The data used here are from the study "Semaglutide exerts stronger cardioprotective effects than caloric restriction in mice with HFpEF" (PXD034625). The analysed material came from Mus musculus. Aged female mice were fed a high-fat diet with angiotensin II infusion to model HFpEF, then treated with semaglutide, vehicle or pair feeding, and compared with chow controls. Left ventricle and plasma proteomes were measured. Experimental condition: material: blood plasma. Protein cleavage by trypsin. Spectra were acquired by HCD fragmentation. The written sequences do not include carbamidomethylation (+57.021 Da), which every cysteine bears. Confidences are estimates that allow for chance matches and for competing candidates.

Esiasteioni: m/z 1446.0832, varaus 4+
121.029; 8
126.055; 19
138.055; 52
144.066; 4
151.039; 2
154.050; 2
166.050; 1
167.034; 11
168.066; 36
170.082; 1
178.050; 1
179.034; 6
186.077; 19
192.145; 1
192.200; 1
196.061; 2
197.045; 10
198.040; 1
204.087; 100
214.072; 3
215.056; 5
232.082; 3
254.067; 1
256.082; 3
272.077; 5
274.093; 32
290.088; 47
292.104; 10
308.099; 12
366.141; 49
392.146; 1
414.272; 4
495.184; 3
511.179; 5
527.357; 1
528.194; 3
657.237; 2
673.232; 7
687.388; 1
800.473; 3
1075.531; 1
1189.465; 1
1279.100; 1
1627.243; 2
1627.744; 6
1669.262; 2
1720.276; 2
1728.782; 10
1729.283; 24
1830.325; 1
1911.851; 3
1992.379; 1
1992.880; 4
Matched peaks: 414.272 = y4 | 527.357 = y5 +I | 687.388 = y6 +C | 800.473 = y7 +L | 1075.531 = y9 +CD | 392.146 = b3 +FDE | 1189.465 = b10 | 138.055 = HexNAc fragment oxonium | 144.066 = HexNAc fragment oxonium | 168.066 = HexNAc-2H2O oxonium | 186.077 = HexNAc-H2O oxonium | 204.087 = HexNAc oxonium | 274.093 = NeuAc-H2O oxonium | 290.088 = NeuGc-H2O oxonium | 292.104 = NeuAc oxonium | 308.099 = NeuGc oxonium | 366.141 = HexHexNAc oxonium | 528.194 = Hex2HexNAc oxonium | 657.237 = HexHexNAcNeuAc oxonium | 1627.243 = Y0++ | 1728.782 = Y1++ | 1830.325 = Y2++ | 1992.379 = Y4++ | 1627.744 = Y0++ M+1 | 1729.283 = Y1++ M+1 | 1992.880 = Y4++ M+1
Top hit: FDEFFSQGCAPGYEKN(HexNAc4Hex5NeuAc1NeuGc2)STLCDLCIGPLK - 90%
Formula: C238H366N42O117S3 | Calculated mass: 5780.3143 Da | Mass error: -1.8 ppm | Backbone bonds with an ion: 7 of 27 | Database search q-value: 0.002 | Measured neutral mass: 5780.304 Da